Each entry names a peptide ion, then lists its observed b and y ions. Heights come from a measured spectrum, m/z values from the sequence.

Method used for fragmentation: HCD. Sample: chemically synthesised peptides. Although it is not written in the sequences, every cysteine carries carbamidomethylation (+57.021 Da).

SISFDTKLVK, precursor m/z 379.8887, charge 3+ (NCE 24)
147.113	20	y(1)
201.123	23	b(2)
246.181	6	y(2)
288.155	2	b(3)
294.708	17	y(5)++
352.221	6	y(6)++
359.265	9	y(3)
425.755	24	y(7)++
469.271	100	y(8)++
487.360	5	y(4)
525.813	3	y(9)++
588.408	17	y(5)
703.435	69	y(6)
850.503	6	y(7)
937.535	2	y(8)

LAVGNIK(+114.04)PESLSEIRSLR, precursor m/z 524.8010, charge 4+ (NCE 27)
185.128	9	b(2)
322.714	2	y(5)++
405.745	1	b(7)++
429.574	8	y(11)+++
455.261	3	b(5)
510.286	5	y(12)+++
530.809	6	y(9)++
547.981	3	y(13)+++
568.345	4	b(6)
585.995	3	y(14)+++
595.330	4	y(10)++
605.002	6	y(15)+++
638.025	15	y(16)+++
643.857	100	y(11)++
661.704	7	y(17)+++
662.367	4	b(12)++
764.926	9	y(12)++
810.483	2	b(7)
821.468	2	y(13)++
907.000	2	y(15)++

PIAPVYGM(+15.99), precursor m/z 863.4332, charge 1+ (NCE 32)
166.053	37	y(1)
211.144	21	b(2)
223.075	25	y(2)
282.181	44	b(3)
379.234	20	b(4)
386.138	81	y(3)
478.302	26	b(5)
485.206	5	y(4)
582.259	100	y(5)
641.366	16	b(6)
653.296	29	y(6)
698.387	4	b(7)

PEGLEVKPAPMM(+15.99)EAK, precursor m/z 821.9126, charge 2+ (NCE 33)
147.113	14	y(1)
218.150	24	y(2)
227.103	33	b(2)
284.124	59	b(3)
347.193	8	y(3)
397.208	31	b(4)
494.228	8	y(4)
526.251	72	b(5)
625.319	41	b(6)
708.865	12	y(13)++
713.341	3	b(13)++
722.321	39	y(6)
748.860	4	b(14)++
753.414	25	b(7)
773.386	7	y(14)++
793.358	6	y(7)
890.411	100	y(8)
921.504	11	b(9)
1018.506	28	y(9)
1117.574	17	y(10)
1149.597	4	b(11)
1246.617	10	y(11)
1416.723	5	y(13)
1425.675	3	b(13)

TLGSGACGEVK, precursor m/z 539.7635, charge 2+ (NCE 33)
147.113	4	y(1)
215.139	30	b(2)
246.181	5	y(2)
272.160	5	b(3)
404.187	2	y(8)++
432.245	6	y(4)
489.240	1	y(10)++
592.276	8	y(5)
663.313	4	y(6)
720.334	14	y(7)
807.367	12	y(8)
864.388	100	y(9)
977.472	2	y(10)

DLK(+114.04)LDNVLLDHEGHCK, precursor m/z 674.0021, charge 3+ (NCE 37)
147.113	49	y(1)
229.118	44	b(2)
307.143	83	y(2)
384.166	18	y(6)++
441.680	12	y(7)++
444.202	30	y(3)
471.256	65	b(3)
498.222	10	y(8)++
501.224	74	y(4)
554.764	22	y(9)++
627.340	15	b(10)++
630.266	38	y(5)
661.320	27	y(11)++
718.833	29	y(12)++
767.325	82	y(6)
775.375	31	y(13)++
882.352	81	y(7)
995.436	100	y(8)
1108.520	97	y(9)
1436.659	15	y(12)

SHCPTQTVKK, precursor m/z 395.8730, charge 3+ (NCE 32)
147.113	29	y(1)
225.098	91	b(2)
238.166	2	y(4)++
275.208	44	y(2)
292.118	14	b(5)++
374.276	12	y(3)
385.129	100	b(3)
401.245	6	y(7)++
475.324	30	y(4)
481.260	4	y(8)++
482.182	2	b(4)
583.229	6	b(5)
603.382	8	y(5)
704.430	5	y(6)
711.288	3	b(6)

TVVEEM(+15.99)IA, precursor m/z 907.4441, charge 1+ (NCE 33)
201.123	100	b(2)
203.139	17	y(2)
300.192	58	b(3)
350.174	46	y(3)
429.234	43	b(4)
558.277	53	b(5)
705.312	42	b(6)
818.396	11	b(7)